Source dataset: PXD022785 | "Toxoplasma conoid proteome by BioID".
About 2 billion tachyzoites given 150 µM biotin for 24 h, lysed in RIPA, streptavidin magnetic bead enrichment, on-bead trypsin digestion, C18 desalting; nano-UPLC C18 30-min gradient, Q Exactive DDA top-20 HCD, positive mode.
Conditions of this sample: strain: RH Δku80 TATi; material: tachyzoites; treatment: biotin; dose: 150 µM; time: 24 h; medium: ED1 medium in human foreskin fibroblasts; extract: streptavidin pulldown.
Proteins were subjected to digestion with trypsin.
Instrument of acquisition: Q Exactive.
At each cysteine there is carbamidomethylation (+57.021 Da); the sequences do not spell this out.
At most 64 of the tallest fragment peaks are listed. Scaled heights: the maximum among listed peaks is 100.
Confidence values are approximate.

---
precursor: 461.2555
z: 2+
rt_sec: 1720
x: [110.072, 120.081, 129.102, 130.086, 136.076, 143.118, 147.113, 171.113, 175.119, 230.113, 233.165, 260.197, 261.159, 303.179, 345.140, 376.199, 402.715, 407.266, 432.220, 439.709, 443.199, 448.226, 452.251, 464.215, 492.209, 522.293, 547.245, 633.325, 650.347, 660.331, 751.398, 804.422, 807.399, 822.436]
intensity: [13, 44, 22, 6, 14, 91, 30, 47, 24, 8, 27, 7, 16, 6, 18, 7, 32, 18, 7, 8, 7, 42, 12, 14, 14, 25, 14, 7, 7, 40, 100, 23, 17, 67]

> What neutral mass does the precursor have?
920.496 Da, i.e. (m/z − 1.00728) × 2.

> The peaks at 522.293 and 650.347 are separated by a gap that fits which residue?
Observed difference: 128.054. Matching residue: glutamine (Q). Residue mass: 128.059.

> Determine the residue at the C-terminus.
Lysine, written K.

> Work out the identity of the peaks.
{"120.081": "imm F", "129.102": "y1-18", "130.086": "y1-17", "143.118": "a2", "147.113": "y1", "171.113": "b2", "230.113": "internal-TQ", "233.165": "internal-FL-28", "260.197": "y2", "261.159": "internal-FL", "345.140": "internal-TQD", "376.199": "y6^2+", "402.715": "y7-18^2+", "407.266": "y3", "452.251": "parent-18^2+", "492.209": "internal-TQDF", "522.293": "y4", "633.325": "y5-17", "650.347": "y5", "751.398": "y6", "804.422": "y7-18", "822.436": "y7"}

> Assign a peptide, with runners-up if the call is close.
1. VATQDFLK: 0.99